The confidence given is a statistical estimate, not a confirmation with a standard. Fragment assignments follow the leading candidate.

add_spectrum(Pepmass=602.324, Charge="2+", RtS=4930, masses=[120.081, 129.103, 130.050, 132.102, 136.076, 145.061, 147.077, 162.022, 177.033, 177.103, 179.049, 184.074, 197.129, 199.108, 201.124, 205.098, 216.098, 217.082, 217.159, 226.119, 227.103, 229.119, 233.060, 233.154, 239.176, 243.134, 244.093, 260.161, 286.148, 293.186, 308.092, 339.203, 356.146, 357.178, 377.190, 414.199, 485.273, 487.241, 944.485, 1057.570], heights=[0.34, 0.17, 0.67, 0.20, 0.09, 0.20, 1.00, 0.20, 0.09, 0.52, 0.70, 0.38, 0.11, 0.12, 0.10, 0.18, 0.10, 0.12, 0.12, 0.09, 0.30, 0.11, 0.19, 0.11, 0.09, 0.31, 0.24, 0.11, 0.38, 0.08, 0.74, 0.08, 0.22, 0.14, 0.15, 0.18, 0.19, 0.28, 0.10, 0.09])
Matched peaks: y1 at 147.08; y2 at 260.16; y5 at 485.27; b2 at 205.10; b10 at 944.49; b11 at 1057.57; y1-NH3 at 130.05; y2-NH3 at 243.13; a2 at 177.10; int PAG at 226.12; int PAGL at 339.20; immonium F at 120.08
Rank 1: GFGDLKTPAGLQ
How sure: highly likely, 90%
Modified residues: none
Calculated mass: 1202.6295 Da
Matched intensity: 38%
Cleavages seen: 4 of 11
Order not shown by the fragments: G1-F2, G3-T7, P8-G10

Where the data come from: organism=Mus musculus. Peptides analyzed as is, no protease digest. The method of fragmentation was HCD.